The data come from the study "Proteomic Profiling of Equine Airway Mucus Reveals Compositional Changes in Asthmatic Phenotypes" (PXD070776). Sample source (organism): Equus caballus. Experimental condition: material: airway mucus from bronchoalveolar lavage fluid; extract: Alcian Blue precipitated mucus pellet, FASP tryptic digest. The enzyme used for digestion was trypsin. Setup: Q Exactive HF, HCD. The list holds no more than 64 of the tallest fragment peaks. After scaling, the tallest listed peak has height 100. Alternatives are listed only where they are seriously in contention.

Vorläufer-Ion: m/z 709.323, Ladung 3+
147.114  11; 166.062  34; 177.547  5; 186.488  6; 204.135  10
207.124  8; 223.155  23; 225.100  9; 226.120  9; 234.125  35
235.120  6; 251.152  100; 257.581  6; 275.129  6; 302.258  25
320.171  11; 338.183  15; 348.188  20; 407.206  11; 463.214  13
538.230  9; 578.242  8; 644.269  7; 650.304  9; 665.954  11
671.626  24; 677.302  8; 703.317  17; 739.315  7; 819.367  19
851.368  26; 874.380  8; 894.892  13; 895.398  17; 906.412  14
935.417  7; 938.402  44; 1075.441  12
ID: LHSSPQMAAQHNM[Oxidation]VDDGSGK [0.55]; else LHSSPQM[Oxidation]AAQHNMVDDGSGK [0.40]
Neutral mass: 2124.947 Da
Labelled peaks, taking the likeliest candidate:
| m/z | ion |
|---|---|
| 147.114 | y1 |
| 204.135 | y2 |
| 348.188 | y4 |
| 463.214 | y5 |
| 578.242 | y6 |
| 677.302 | y7 |
| 938.402 | y9 |
| 1075.441 | y10 |
| 538.230 | y10^2+ |
| 851.368 | y16^2+ |
| 894.892 | y17^2+ |
| 671.626 | y19^3+ |
| 251.152 | b2 |
| 338.183 | b3 |
| 819.367 | y16-64^2+ |
| 320.171 | b3-18 |
| 407.206 | b4-18 |
| 906.412 | b9-17 |
| 223.155 | a2 |
| 703.317 | precursor-18^3+ |
| 225.100 | internal-HS |
| 226.120 | internal-PQ |
| 895.398 | y17^2+ M+1 |